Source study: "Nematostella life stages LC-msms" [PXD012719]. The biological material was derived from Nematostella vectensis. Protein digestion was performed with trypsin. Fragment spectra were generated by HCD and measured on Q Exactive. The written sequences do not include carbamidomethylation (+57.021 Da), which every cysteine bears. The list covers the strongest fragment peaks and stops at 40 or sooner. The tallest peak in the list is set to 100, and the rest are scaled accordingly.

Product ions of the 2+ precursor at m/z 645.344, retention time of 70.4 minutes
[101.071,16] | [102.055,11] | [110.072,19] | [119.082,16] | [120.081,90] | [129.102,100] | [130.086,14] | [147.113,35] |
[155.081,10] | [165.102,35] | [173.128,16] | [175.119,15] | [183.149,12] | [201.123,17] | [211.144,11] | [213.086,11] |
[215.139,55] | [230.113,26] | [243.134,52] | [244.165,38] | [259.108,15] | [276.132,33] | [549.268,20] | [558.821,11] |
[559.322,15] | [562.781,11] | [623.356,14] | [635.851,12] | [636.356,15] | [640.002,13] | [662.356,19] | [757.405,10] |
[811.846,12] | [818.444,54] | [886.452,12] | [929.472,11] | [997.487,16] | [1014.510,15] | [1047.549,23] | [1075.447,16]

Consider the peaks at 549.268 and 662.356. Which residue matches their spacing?
The spacing comes out at 113.088. That corresponds to leucine or isoleucine (L/I), residue mass 113.084.

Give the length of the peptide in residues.
The peptide is 11 residues long.

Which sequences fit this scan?
#1 LETQGVICIEK	confident

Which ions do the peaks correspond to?
y1-H2O+ = 129.102 | a2+ = 215.139 | y7+ = 818.444 | b2+ = 243.134 | y1+ = 147.113 | y9+ = 1047.549 | y4+ = 549.268 | y5+ = 662.356 | imm. Q = 101.071 | y1-NH3+ = 130.086 | y8-NH3+ = 929.472 | imm. E = 102.055

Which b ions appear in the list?
b2.

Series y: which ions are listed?
y1, y4, y5, y7 and y9.